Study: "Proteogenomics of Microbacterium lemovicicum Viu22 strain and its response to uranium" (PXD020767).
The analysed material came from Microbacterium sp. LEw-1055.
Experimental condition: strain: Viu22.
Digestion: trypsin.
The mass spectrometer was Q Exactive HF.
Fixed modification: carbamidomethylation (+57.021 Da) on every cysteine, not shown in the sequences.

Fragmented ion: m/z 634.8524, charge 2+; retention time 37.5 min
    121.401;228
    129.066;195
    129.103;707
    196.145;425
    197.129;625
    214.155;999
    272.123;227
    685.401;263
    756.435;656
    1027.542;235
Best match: QIGVDAPDLKGR
Match probability: 90%
PTMs: none | Calculated mass: 1267.6884 Da | Precursor error: +1.4 ppm | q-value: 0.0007 | Neutral mass: 1267.690 Da | Order taken from the database: Q1-I2, G3-D5, P7-R12
Annotated peaks: 214.155 a2, 272.123 GVD internal, 685.401 y6, 756.435 y7, 1027.542 y10